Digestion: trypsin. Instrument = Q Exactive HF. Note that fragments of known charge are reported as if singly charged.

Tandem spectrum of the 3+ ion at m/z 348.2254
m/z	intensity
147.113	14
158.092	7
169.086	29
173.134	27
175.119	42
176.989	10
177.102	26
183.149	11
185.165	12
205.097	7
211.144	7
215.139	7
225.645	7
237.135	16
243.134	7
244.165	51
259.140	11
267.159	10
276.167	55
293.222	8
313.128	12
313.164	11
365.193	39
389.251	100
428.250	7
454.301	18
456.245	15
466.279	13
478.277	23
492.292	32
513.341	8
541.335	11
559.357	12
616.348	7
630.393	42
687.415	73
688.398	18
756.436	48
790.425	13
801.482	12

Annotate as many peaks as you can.
158.092 y1-NH3
175.119 y1
259.140 y2-NH3
276.167 y2
389.251 y3
428.250 internal KLEG
513.341 a5
541.335 b5
559.357 y5
688.398 y6
801.482 y7

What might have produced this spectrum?
- IKLEGIITR (0.99)

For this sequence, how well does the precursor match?
The computed m/z is 348.2255; the error is therefore -0.2 ppm.

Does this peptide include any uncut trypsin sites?
After K2; 1 in total.